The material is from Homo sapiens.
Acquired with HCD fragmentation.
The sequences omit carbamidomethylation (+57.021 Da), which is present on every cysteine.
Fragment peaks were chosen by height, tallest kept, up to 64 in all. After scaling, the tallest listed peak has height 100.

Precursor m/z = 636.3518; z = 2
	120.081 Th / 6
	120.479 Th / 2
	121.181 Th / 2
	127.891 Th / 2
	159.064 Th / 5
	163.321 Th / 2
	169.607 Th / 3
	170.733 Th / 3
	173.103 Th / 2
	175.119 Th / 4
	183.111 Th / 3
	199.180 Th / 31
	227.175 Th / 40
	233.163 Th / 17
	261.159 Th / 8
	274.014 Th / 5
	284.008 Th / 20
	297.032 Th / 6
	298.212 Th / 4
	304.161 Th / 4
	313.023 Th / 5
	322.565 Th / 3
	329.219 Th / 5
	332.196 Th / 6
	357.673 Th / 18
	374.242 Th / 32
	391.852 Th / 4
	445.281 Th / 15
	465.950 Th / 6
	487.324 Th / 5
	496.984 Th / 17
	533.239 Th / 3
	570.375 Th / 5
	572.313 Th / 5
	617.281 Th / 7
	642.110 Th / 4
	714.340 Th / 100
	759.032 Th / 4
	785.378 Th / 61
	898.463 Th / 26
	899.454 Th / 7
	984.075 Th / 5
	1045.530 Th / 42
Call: IIFIAPPSQ[+0.9840]ER
How sure: near certain
Lower-ranked matches: none in contention
Modified residues: deamidation on Q9
Elemental formula: C59H94N14O17
Intensity explained: 76%
From protein: Protein PALS1 (PALS1, Q8N3R9)
Location: 594-604
Protein's organism: Homo sapiens
Residues whose order the peaks leave open: P7-Q9
What each peak is: y1 = 175.119; y2 = 304.161; y5 = 617.281; y6 = 714.340; y6^2 = 357.673; y7 = 785.378; y8 = 898.463; y9 = 1045.530; b2 = 227.175; b3 = 374.242; b4 = 487.324; a2 = 199.180; int. IF-CO = 233.163; int. IF = 261.159; int. FIA = 332.196; int. IFIA = 445.281; F immonium = 120.081